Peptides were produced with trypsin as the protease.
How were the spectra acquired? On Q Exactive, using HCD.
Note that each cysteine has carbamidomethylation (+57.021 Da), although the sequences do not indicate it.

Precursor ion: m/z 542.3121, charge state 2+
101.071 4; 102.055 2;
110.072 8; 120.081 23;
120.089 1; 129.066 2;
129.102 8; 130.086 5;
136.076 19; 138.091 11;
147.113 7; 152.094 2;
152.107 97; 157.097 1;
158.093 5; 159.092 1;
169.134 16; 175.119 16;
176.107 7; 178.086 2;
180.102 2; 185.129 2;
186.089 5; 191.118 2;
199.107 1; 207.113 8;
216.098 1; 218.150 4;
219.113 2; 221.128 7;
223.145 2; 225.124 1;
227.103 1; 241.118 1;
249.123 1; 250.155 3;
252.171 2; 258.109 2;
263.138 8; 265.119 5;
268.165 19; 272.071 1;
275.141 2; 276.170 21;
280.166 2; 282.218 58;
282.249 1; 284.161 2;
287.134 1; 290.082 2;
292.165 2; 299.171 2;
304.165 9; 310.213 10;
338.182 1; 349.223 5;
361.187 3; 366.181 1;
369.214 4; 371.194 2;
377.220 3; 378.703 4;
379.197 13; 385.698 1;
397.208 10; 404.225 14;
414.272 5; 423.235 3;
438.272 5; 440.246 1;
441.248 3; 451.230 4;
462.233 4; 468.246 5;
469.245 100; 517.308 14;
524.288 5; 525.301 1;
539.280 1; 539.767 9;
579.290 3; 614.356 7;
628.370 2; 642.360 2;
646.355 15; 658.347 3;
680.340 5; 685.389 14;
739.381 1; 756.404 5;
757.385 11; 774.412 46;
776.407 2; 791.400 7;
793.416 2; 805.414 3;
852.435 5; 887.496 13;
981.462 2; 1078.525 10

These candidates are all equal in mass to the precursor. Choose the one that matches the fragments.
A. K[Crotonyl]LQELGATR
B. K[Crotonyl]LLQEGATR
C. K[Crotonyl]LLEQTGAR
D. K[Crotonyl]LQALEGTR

A: K[Crotonyl]LQELGATR. In terms of matched b and y ions, the counts are 11 for A, 7 for B, 5 for C and 8 for D.

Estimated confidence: 99%
Labelled peaks: 101.071 [immonium Q], 102.055 [immonium E], 158.093 [y1-NH3], 169.134 [a1], 175.119 [y1], 250.155 [y5-H2O++], 276.170 [y2], 282.218 [a2], 284.161 [b4++], 310.213 [b2], 369.214 [b6++], 371.194 [internal LQE], 378.703 [y7-H2O++], 379.197 [y7-NH3++], 404.225 [y4], 438.272 [b3], 517.308 [y5], 646.355 [y6], 756.404 [y7-H2O], 757.385 [y7-NH3], 774.412 [y7], 887.496 [y8]